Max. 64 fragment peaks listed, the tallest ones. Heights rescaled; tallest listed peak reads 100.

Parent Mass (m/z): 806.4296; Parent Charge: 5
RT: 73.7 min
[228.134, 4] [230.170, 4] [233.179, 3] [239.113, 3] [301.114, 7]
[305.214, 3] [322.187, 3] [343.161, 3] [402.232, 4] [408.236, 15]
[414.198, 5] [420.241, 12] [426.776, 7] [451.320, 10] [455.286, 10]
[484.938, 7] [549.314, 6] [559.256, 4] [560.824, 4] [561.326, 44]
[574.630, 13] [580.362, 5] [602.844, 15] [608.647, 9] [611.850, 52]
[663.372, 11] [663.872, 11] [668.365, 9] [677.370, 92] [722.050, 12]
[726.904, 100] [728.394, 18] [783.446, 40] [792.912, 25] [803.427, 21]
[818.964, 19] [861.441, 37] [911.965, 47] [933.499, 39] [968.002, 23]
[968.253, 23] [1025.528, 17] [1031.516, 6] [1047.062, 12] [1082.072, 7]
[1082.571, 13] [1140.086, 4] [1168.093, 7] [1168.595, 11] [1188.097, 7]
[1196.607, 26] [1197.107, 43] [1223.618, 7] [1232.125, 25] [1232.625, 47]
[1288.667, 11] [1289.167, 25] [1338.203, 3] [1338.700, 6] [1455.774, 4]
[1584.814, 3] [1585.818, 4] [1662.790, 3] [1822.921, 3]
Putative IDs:
1) (+304.21)-DK(+304.21)GPDTMVIAGGDLNITHEEESK(+304.21)ENIFR (0.99)
Theoretical neutral mass: 4027.1142 Da
Share of listed intensity explained: 84%
Cleavages seen: 20 of 27
Taxon: Bdellovibrio bacteriovorus
Stretches of unproven order: P4-D5, G12-D13, E21-E24, N25-I26, F27-R28
Assignments: {"y2": 322.19, "y4": 549.31, "y8²⁺": 663.87, "y9": 1455.77, "y9²⁺": 728.39, "y10": 1584.81, "y10²⁺": 792.91, "y11²⁺": 861.44, "y11³⁺": 574.63, "y12": 1822.92, "y12²⁺": 911.97, "y14²⁺": 1025.53, "y15²⁺": 1082.07, "y17²⁺": 1168.09, "y18²⁺": 1196.61, "y19²⁺": 1232.13, "y20²⁺": 1288.67, "y21²⁺": 1338.20, "b1": 420.24, "b2²⁺": 426.78, "b3²⁺": 455.29, "b5²⁺": 561.33, "b6²⁺": 611.85, "b7²⁺": 677.37, "b8²⁺": 726.90, "b9²⁺": 783.45, "b10²⁺": 818.96, "b13²⁺": 933.50, "b15²⁺": 1047.06, "y18-NH3²⁺": 1188.10, "y19-NH3²⁺": 1223.62, "b6-H2O²⁺": 602.84, "b7-H2O²⁺": 668.37, "int LN": 228.13, "int TH": 239.11, "int AGGD": 301.11, "int DLN": 343.16, "intact tag": 305.21, "y15²⁺ 13C": 1082.57, "y17²⁺ 13C": 1168.60, "y18²⁺ 13C": 1197.11, "y19²⁺ 13C": 1232.63, "y20²⁺ 13C": 1289.17, "y21²⁺ 13C": 1338.70, "y10 13C": 1585.82}

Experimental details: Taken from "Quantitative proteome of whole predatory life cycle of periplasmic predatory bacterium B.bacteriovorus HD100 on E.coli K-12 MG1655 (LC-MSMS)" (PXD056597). The biological material was derived from Bdellovibrio bacteriovorus HD100. Sample conditions: strain: HD100 and K-12 MG1655; material: cell pellet; genotype: wild type; medium: Ca/HEPES buffer. The enzyme used for digestion was trypsin. Mass spectrometer used: Orbitrap Fusion Lumos.